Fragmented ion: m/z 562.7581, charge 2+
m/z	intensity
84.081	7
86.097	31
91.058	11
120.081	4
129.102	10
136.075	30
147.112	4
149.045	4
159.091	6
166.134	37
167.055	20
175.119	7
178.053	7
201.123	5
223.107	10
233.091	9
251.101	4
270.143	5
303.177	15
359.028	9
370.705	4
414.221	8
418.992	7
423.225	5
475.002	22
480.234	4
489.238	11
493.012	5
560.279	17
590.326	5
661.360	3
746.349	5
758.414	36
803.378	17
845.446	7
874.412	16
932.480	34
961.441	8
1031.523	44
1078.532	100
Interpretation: YSAGWAADQR (confidence 99%)
Chemical formula: C49H69N15O16
Monoisotopic mass: 1123.5047 Da
Error: -2.7 ppm
Cleavages seen: 8 of 9
From protein: Glycoside hydrolase family 2 (Fjoh_2714, A5FGD3)
Residues: 207-216
Organism: Flavobacterium johnsoniae
Observed mass: 1123.502 Da
Stretches of unproven order: A7-D8
Annotation:
136.075	Y immonium
159.091	W immonium
175.119	y1
223.107	a2
233.091	b2-H2O
251.101	b2
303.177	y2
489.238	y4
560.279	y5
746.349	y6
803.378	y7
874.412	y8
961.441	y9

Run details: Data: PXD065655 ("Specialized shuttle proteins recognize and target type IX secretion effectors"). The sample analysed here came from Flavobacterium johnsoniae. The study asks which PorP/SprF-like shuttle proteins recognize Type B C-terminal domains (CTDs) of type IX secretion substrates in Flavobacterium johnsoniae. Strains producing sfGFP fused to various CTDs, or periplasmic sfGFP as a control, were cross-linked and anti-GFP pull-downs were analysed by label-free quantitative proteomics, with three biological replicates each injected three times. Cells cross-linked with DSSO, lysed in DDM, anti-GFP agarose pull-down, short SDS-PAGE stacking, in-gel trypsin digest; nanoLC C18 50 cm, Q Exactive Plus, data-dependent top-10 HCD, label-free quantification. The sample: strain: CJ1827 (streptomycin-resistant derivative of ATCC 17061); material: cell lysate; medium: Casitone Yeast Extract (CYE); extract: anti-GFP co-immunoprecipitation after DSSO cross-linking. For digestion, trypsin was used. Note that the instrument was Q Exactive Plus. Fragments with a clear isotope pattern were recalculated as singly charged ions.